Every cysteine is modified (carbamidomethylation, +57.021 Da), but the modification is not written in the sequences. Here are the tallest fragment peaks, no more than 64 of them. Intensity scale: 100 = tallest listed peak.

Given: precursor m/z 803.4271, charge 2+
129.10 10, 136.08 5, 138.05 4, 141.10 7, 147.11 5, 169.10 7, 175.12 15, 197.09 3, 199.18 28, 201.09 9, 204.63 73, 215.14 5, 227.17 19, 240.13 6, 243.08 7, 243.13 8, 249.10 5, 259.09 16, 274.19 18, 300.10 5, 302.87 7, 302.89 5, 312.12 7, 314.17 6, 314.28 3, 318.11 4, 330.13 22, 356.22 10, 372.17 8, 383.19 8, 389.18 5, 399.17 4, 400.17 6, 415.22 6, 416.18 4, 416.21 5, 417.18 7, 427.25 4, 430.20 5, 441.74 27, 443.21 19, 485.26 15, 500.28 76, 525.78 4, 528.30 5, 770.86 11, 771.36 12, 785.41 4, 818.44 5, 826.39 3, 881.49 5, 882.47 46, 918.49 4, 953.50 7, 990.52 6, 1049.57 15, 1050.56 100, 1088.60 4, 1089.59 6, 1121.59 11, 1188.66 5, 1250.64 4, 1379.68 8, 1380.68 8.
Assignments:
* 141.10 = int AP-CO
* 169.10 = int AP
* 175.12 = y1
* 199.18 = a2
* 201.09 = int EA
* 215.14 = int IE-CO
* 227.17 = b2
* 240.13 = int APA
* 243.13 = int IE
* 259.09 = int EE
* 274.19 = y2
* 312.12 = int EEA-H2O
* 330.13 = int EEA
* 356.22 = b3
* 372.17 = int IEE
* 383.19 = int PGIN(+0.98)
* 441.74 = y8 2+
* 443.21 = int IEEA
* 485.26 = b4
* 500.28 = y4
* 525.78 = y10 2+
* 785.41 = y7
* 882.47 = y8
* 953.50 = y9
* 1050.56 = y10
* 1121.59 = y11
* 1250.64 = y12
* 1379.68 = y13
* 1380.68 = y13 13C
Suggested sequence: IIEEAPAPGIN(+0.98)PEVR
Est. probability: 95%
PTMs: deamidation on N11
Elemental formula: C71H116N18O24
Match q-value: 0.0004
Protein match: Methylcrotonoyl-CoA carboxylase subunit alpha, mitochondrial (Mccc1, Q99MR8)
Location: 281-295

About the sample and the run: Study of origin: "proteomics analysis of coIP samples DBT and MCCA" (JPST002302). Taxonomy: Mus musculus. Recorded for this sample: genotype: wild type; treatment: anti-MCCA antibody pull-down. Digestion was done with trypsin. Spectra from Q Exactive, fragmentation method HCD.